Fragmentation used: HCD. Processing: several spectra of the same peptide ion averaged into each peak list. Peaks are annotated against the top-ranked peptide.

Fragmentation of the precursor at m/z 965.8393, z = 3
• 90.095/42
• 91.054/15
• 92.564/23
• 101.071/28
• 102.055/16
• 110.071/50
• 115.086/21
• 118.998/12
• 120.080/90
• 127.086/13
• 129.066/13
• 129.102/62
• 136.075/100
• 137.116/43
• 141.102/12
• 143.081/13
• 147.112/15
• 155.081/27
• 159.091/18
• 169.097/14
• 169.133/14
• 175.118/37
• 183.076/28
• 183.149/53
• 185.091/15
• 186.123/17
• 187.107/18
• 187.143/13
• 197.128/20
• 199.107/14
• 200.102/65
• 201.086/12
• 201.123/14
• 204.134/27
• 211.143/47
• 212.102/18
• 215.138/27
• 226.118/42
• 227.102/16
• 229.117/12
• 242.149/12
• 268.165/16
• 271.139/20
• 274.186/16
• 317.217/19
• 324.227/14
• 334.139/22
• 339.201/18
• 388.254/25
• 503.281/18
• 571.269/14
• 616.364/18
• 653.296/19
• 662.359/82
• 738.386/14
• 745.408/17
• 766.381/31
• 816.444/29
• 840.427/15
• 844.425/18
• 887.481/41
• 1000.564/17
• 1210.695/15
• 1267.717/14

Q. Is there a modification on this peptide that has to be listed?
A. No, nothing to report.

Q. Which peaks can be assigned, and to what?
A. imm. Q = 101.07 | imm. E = 102.06 | imm. H = 110.07 | imm. F = 120.08 | y1-H2O = 129.10 | y1 = 147.11 | b2-NH3 = 183.08 | y2-H2O = 186.12 | y2-NH3 = 187.11 | b2 = 200.10 | y2 = 204.13 | internal-AGP = 226.12 | internal-ALG = 242.15 | internal-GPL = 268.17 | b3 = 271.14 | y3 = 317.22 | internal-PLL = 324.23 | internal-FAD = 334.14 | internal-AGPL = 339.20 | y4 = 388.25 | y5 = 503.28 | y6 = 616.36 | b7 = 653.30 | a8 = 738.39 | y7 = 745.41 | b8 = 766.38 | y8 = 816.44 | y9 = 887.48 | y10 = 1000.56 | y12 = 1210.70 | y13 = 1267.72

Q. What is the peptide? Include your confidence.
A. AQASTHGIGKFADVACAGPLLAAELDALGK (99%)